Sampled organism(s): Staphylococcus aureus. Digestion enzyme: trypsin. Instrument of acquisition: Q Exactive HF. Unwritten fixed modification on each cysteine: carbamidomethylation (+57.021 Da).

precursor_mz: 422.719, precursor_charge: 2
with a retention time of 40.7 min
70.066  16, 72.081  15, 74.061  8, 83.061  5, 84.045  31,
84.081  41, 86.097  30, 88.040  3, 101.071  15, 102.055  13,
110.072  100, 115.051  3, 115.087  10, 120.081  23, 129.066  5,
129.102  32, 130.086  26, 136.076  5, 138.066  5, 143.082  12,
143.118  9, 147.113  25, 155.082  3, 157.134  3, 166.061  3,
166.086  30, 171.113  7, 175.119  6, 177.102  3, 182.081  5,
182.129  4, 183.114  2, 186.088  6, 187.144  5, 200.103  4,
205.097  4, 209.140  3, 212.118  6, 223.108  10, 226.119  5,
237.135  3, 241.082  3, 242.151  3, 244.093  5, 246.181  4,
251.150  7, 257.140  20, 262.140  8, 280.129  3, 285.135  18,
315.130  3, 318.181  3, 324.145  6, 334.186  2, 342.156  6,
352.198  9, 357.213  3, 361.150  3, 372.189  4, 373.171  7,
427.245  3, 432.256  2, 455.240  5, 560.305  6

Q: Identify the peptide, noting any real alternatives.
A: HFGLQDK [almost certain, 99%]

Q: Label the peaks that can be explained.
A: {"immonium Q-NH3": 84.045, "immonium K-NH3": 84.081, "immonium L/I": 86.097, "immonium D": 88.040, "immonium Q": 101.071, "immonium H": 110.072, "immonium F": 120.081, "y1-H2O": 129.102, "y1-NH3": 130.086, "GL-CO internal": 143.118, "y1": 147.113, "GL internal": 171.113, "FG-CO internal": 177.102, "FG internal": 205.097, "LQ internal": 242.151, "QD internal": 244.093, "a2": 257.140, "y2": 262.140, "b2": 285.135, "FGL internal": 318.181, "b3-H2O": 324.145, "b3": 342.156, "y3-H2O": 372.189, "y3-NH3": 373.171, "a4": 427.245, "b4": 455.240, "y5": 560.305}

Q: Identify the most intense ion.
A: mz=110.072; ion=immonium H; description=the immonium ion of histidine

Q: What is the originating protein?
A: Putative pyridoxal phosphate-dependent acyltransferase (SAV0550, P60121), residues 227 to 233.

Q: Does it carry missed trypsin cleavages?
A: Zero.

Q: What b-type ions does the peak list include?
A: b2, b3 and b4.